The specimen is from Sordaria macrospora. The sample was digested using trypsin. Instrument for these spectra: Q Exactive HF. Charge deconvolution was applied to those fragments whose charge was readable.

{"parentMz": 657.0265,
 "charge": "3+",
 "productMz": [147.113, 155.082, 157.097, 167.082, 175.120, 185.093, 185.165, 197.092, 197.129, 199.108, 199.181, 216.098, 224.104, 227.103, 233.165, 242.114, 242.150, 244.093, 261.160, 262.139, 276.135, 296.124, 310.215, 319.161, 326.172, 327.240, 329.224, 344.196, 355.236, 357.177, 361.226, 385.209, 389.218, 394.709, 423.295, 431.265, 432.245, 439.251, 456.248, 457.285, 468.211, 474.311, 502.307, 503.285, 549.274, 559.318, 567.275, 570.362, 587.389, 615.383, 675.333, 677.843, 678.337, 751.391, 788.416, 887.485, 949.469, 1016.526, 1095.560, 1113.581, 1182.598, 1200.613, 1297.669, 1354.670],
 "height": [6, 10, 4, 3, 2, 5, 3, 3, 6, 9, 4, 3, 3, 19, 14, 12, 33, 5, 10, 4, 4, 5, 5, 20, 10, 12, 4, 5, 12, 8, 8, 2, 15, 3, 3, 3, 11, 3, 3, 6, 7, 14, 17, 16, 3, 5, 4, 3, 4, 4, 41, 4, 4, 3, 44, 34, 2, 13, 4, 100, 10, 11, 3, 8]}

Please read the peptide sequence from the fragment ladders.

With m/z 657.0265 and charge 3+, the precursor has a neutral mass of 1968.058 Da.

y fragments, read from the C-terminus, starting with one water and one proton (19.018):
y1 147.113: +128.095 = K
y2 262.139: +115.026 = D
y3 319.161: +57.022 = G
y4 432.245: +113.084 = L/I
y5 503.285: +71.040 = A
y6 675.333: +172.048 = D(+57.02)
y7 788.416: +113.083 = L/I
y8 887.485: +99.069 = V
y9 1016.526: +129.041 = E
y10 1113.581: +97.055 = P
y11 1200.613: +87.032 = S
y12 1297.669: +97.056 = P
Gap between the last y ion and the whole peptide (MH+): 671.40 = residues not identified by this step

b series, N-terminal end first, starting from the mass of a proton (1.007):
b(n) 242.150: +241.143 = a gap that could be L/I + Q
b(n) 355.236: +113.086 = L/I
b(n) 502.307: +147.071 = F
b(n) 615.383: +113.076 = L/I

The complement of y 1297.669 lies 57.02 from b 615.383: G

Reading, N- to C-terminus: [241.143]LFLGPSPEVLD[Carbamidomethyl]ALGDK (unresolved stretches are given as masses). Read L as L or I.

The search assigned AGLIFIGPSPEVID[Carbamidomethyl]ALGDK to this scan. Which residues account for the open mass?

AGL accounts for the 241.143 gap (calc. 241.143).
The whole peptide comes to 1968.057 Da, against 1968.058 measured.

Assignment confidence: fairly confident
Matched peaks: {"1113.581": "y10", "788.416": "y7", "675.333": "y6", "887.485": "y8", "242.150": "b3", "319.161": "y3", "227.103": "internal PE", "502.307": "b5", "503.285": "y5", "233.165": "internal IF-CO", "474.311": "a5", "1016.526": "y9", "355.236": "b4", "327.240": "a4", "242.114": "internal GPS", "432.245": "y4", "1200.613": "y11", "1182.598": "y11-H2O", "261.160": "internal IF", "155.082": "internal GP", "326.172": "internal PEV", "199.108": "internal PE-CO", "357.177": "internal ID[Carbamidomethyl]A", "147.113": "y1", "244.093": "internal D[Carbamidomethyl]A", "185.093": "internal PS", "615.383": "b6", "1095.560": "y10-H2O", "587.389": "a6", "262.139": "y2", "677.843": "y13(2+)", "157.097": "internal PS-CO", "224.104": "internal GPS-H2O", "431.265": "internal GLIF", "456.248": "internal VID[Carbamidomethyl]A", "216.098": "internal D[Carbamidomethyl]A-CO", "1297.669": "y12", "167.082": "internal PS-H2O", "394.709": "y7(2+)", "385.209": "internal VID[Carbamidomethyl]"}